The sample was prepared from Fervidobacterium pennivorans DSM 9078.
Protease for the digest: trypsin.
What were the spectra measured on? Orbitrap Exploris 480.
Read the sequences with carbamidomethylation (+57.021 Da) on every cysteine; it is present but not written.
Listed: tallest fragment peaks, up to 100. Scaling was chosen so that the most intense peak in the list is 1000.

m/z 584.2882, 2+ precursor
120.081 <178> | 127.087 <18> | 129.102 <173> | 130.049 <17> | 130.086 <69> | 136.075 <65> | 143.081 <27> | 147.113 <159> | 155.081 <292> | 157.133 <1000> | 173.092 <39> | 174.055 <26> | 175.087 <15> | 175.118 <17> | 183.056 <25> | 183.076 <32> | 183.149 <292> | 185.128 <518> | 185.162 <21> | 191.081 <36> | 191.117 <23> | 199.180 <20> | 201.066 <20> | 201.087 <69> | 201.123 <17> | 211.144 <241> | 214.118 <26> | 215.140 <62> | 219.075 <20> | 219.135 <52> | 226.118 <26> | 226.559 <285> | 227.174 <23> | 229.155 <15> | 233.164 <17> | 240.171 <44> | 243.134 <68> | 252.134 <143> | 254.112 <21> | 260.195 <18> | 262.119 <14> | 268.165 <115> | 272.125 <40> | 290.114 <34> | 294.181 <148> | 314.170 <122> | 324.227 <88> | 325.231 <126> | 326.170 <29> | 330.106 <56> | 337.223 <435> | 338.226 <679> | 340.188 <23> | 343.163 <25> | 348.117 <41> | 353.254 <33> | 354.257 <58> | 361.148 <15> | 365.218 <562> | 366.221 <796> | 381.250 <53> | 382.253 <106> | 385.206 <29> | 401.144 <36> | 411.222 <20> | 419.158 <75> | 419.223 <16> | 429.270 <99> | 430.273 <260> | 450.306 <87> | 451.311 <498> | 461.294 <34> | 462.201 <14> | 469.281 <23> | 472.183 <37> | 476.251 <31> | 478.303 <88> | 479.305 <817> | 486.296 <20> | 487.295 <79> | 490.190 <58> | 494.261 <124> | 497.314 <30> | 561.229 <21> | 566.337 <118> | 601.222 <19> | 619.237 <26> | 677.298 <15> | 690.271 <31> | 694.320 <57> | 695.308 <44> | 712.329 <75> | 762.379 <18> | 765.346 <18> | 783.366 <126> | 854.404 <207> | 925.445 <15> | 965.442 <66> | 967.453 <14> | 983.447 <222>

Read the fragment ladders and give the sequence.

The precursor has m/z 584.2882 and charge 2+, which gives a neutral mass of 1166.562 Da.

For the y series, read from the C-terminus and start from water plus a proton (19.018):
y1 147.113: +128.095 = K
y2 294.181: +147.068 = F
y3 365.218: +71.037 = A
y4 494.261: +129.043 = E
y(n) 712.329: +218.068 = a gap that fits A + M(+15.99), or M + S (order open)
y(n) 783.366: +71.037 = A
y(n) 854.404: +71.038 = A
y(n) 983.447: +129.043 = E
Whole peptide (MH+) minus the last y ion: 184.12 = a gap that fits A + L/I (order open)

b ladder as read from the N-terminus, with a proton (1.007) as the base:
b2 185.128: +184.121 = a gap that fits A + L/I (order open)
b3 314.170: +129.042 = E
b4 385.206: +71.036 = A

These singly charged ions give only part of the sequence: [gap 184.121]EAA[gap 218.068]EAFK.

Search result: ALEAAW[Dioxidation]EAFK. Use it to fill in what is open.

Gap 184.121 -> AL (184.121)
Gap 218.068 -> W[Dioxidation] (218.069)
The whole peptide comes to 1166.561 Da, against 1166.562 measured.

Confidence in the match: 0.90
Assignments: [(120.08, "Imm-F"), (129.10, "y1-H2O"), (130.09, "y1-NH3"), (147.11, "y1"), (157.13, "a2"), (185.13, "b2"), (254.11, "int EAA-H2O"), (272.13, "int EAA"), (294.18, "y2"), (314.17, "b3"), (361.15, "int AAW[Dioxidation]"), (365.22, "y3"), (385.21, "b4"), (401.14, "int AW[Dioxidation]E-H2O"), (419.16, "int AW[Dioxidation]E"), (476.25, "y4-H2O"), (490.19, "int EAAW[Dioxidation]"), (494.26, "y4"), (694.32, "y5-H2O"), (695.31, "y5-NH3"), (712.33, "y5"), (783.37, "y6"), (854.40, "y7"), (965.44, "y8-H2O"), (983.45, "y8")]